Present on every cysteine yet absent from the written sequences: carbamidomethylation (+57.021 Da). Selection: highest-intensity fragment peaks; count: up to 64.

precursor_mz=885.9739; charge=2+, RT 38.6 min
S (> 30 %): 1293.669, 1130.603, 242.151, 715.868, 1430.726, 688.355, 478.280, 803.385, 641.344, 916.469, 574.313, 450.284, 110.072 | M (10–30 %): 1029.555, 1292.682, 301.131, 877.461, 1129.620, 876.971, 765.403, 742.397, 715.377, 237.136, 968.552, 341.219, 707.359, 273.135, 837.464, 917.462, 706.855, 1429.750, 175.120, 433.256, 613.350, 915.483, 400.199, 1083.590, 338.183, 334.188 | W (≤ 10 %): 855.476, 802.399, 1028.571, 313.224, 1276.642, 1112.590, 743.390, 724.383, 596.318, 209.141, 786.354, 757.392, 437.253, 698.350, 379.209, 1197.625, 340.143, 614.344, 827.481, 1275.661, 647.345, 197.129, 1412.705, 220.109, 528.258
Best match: GAIVHYTILN[Deamidated]NHVYR (confident, 98%)
PTMs: deamidation on N10
Elemental formula: C81H123N23O22
Calculated monoisotopic mass: 1769.9213 Da
Mass error: +6.7 ppm
Organism: Homo sapiens
Neutral mass: 1769.933 Da
Stretches of unproven order: G1-I3
Explained peaks: 1293.669: y10, 1130.603: y9, 242.151: b3, 715.868: y11^2, 1430.726: y11, 688.355: y5, 478.280: b5, 803.385: y6, 641.344: b6, 916.469: y7, 574.313: y4, 450.284: a5, 110.072: imm(H), 1029.555: y8, 301.131: int HY, 877.461: parent-17^2, 876.971: parent-18^2, 765.403: y12^2, 742.397: b7, 237.136: int VH, 968.552: b9, 341.219: b4, 707.359: y11-17^2, 273.135: int HY-28, 837.464: b8-18, 706.855: y11-18^2, 175.120: y1, 613.350: a6, 400.199: int VHY, 1083.590: b10, 338.183: y2, 855.476: b8, 313.224: a4, 1276.642: y10-17, 1112.590: y9-18, 724.383: b7-18, 209.141: int VH-28, 786.354: y6-17, 437.253: y3, 1197.625: b11, 827.481: a8, 1275.661: y10-18, 647.345: y10^2, 1412.705: y11-18

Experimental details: The specimen is from Homo sapiens. The peptides result from digestion with trypsin. How were the ions fragmented? By HCD.